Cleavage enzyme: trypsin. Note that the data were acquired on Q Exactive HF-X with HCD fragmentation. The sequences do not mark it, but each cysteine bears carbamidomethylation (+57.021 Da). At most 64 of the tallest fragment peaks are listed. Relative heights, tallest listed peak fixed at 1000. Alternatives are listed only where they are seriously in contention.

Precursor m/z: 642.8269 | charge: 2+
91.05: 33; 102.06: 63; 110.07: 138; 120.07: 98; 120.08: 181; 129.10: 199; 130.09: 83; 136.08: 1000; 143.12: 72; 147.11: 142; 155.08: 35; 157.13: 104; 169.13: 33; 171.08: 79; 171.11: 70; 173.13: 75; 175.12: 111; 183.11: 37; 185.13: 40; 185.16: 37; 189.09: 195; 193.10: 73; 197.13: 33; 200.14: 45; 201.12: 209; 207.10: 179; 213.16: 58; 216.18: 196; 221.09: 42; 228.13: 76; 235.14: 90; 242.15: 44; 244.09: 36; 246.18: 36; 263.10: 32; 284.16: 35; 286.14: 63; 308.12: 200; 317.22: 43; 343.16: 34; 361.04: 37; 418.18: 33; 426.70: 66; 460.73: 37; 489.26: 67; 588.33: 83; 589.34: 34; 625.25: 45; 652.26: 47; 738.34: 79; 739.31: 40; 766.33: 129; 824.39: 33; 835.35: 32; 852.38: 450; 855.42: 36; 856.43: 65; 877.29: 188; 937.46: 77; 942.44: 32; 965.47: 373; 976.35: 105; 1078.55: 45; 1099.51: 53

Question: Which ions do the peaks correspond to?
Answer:
  120.07 y1
  207.10 y2
  201.12 b2
  625.25 b6
  738.34 b7
  852.38 b8
  426.70 b8²⁺
  965.47 b9
  1078.55 b10
  102.06 y1-H2O
  189.09 y2-H2O
  183.11 b2-H2O
  835.35 b8-NH3
  418.18 b8-NH3²⁺
  173.13 a2
  824.39 a8
  343.16 int. DLN
  110.07 immonium H

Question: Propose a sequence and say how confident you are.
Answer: LSHGDDLNIIST
Assignment confidence: confident

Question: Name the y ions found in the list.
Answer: y1 and y2.